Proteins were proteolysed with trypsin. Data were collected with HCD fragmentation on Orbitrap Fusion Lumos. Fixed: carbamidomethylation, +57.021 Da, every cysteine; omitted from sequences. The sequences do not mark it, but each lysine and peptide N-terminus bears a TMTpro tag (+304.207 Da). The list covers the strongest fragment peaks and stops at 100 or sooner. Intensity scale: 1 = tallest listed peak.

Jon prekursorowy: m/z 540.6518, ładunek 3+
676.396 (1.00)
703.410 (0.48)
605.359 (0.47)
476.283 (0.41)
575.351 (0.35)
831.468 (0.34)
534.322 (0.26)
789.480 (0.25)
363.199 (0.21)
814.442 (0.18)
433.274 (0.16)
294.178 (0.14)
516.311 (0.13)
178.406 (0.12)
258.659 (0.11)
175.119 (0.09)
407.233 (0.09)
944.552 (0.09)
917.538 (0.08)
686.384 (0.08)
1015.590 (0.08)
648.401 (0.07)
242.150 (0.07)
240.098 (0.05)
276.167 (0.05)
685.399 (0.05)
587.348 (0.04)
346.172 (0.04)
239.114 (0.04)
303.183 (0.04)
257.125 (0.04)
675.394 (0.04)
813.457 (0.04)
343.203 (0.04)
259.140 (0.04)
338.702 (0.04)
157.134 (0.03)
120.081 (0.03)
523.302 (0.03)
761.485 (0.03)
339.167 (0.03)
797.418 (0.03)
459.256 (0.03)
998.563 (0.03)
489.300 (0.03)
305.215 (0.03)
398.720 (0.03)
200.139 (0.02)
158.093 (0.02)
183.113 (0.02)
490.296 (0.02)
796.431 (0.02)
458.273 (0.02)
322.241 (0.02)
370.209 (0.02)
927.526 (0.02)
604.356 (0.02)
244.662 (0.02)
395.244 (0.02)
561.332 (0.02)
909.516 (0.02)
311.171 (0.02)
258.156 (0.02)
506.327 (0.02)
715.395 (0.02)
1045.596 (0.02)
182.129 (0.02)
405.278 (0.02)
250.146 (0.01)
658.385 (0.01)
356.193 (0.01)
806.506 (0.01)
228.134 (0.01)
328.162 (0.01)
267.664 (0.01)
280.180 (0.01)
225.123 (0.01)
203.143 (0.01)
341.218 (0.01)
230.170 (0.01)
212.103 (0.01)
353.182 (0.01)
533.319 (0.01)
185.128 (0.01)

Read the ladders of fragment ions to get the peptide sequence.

The precursor ion at m/z 540.6518 carries charge 3+, so its neutral mass is 1618.934 Da.

y ladder from the C-terminus, baseline water + proton = 19.018:
y1 175.119: +156.101 = R
y2 276.167: +101.048 = T
y3 363.199: +87.032 = S
y4 476.283: +113.084 = L/I
y5 575.351: +99.068 = V
y6 703.410: +128.059 = Q
y7 831.468: +128.058 = Q
y8 944.552: +113.084 = L/I
y9 1015.590: +71.038 = A
MH+ - last y ion: 604.35 = a gap that this step does not resolve

b series from the N-terminal end, starting value H+ (1.007):
b1 433.274: +432.267 = Q with the terminal +304.21
b2 534.322: +101.048 = T
b3 605.359: +71.037 = A
b4 676.396: +71.037 = A
b5 789.480: +113.084 = L/I
b6 917.538: +128.058 = Q
b7 1045.596: +128.058 = Q

The peptide that matches is QTAALQQVLSTR, with a calculated mass of 1618.933 Da. The ladders do not distinguish L from I.

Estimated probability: 0.99
Marked peaks:
m/z 175.119: y1+ +R
m/z 276.167: y2+ +T
m/z 363.199: y3+ +S
m/z 476.283: y4+ +L
m/z 575.351: y5+ +V
m/z 703.410: y6+ +Q
m/z 831.468: y7+ +Q
m/z 944.552: y8+ +L
m/z 1015.590: y9+ +A
m/z 433.274: b1+ +Q
m/z 534.322: b2+ +T
m/z 605.359: b3+ +A
m/z 676.396: b4+ +A
m/z 789.480: b5+ +L
m/z 917.538: b6+ +Q
m/z 1045.596: b7+ +Q
m/z 158.093: y1-NH3+
m/z 258.156: y2-H2O+
m/z 259.140: y2-NH3+
m/z 346.172: y3-NH3+
m/z 458.273: y4-H2O+
m/z 459.256: y4-NH3+
m/z 685.399: y6-H2O+
m/z 686.384: y6-NH3+
m/z 343.203: y6-H2O++
m/z 813.457: y7-H2O+
m/z 814.442: y7-NH3+
m/z 407.233: y7-H2O++
m/z 927.526: y8-NH3+
m/z 998.563: y9-NH3+
m/z 516.311: b2-H2O+
m/z 587.348: b3-H2O+
m/z 658.385: b4-H2O+
m/z 405.278: a1+
m/z 506.327: a2+
m/z 648.401: a4+
m/z 761.485: a5+
m/z 157.134: int(AL-CO)
m/z 185.128: int(AL)
m/z 200.139: int(QV-CO)
m/z 228.134: int(QV)
m/z 242.150: int(LQ)
m/z 257.125: int(QQ)
m/z 341.218: int(QVL)
m/z 356.193: int(QQV)
m/z 370.209: int(LQQ)
m/z 305.215: whole tag